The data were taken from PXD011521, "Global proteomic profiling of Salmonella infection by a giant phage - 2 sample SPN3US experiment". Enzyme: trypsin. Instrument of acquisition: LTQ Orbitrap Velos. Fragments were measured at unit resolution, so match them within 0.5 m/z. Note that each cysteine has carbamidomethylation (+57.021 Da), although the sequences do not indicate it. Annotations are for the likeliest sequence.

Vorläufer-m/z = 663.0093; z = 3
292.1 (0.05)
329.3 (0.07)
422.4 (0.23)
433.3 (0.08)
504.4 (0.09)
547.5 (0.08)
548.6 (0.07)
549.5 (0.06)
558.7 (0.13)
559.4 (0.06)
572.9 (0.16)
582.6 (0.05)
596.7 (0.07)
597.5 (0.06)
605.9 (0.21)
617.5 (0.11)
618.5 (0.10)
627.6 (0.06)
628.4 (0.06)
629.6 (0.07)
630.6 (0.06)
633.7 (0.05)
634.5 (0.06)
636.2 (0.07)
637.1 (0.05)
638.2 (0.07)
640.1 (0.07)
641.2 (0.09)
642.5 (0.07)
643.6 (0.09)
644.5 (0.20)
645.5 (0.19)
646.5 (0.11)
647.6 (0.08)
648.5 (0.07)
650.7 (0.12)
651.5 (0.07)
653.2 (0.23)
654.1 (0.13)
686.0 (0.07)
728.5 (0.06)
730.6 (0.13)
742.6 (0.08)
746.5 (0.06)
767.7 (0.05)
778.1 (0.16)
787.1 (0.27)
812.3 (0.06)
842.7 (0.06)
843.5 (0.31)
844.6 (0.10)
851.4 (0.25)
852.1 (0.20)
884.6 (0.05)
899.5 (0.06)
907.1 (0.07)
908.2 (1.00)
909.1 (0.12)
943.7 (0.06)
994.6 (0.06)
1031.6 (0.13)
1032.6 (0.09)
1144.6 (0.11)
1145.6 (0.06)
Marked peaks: 433.3 is y4, 504.4 is y5 +A, 617.5 is y6 +L, 746.5 is y7 +E, 843.5 is y8 +P, 422.4 is y8++, 638.2 is y11++ +HFF, 730.6 is y13++ +NA, 787.1 is y14++ +L, 851.4 is y15++ +E, 908.2 is y16++ +L, 605.9 is y16+++, 943.7 is y17++ +A, 1144.6 is b10, 572.9 is b10++, 686.0 is b12++ +PE, 742.6 is b13++ +L, 728.5 is y7-H2O, 778.1 is b14++ or y14-H2O++, 844.6 is y8 13C, 1145.6 is b10 13C
Putative peptide: TALELNAHFFPELAGQTK (prob. 99%)
Modifications: none
Molecular formula: C91H139N23O27
Calculated mass: 1986.0211 Da
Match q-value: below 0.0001
Stretches of unproven order: N6-A7, H8-F10, G15-K18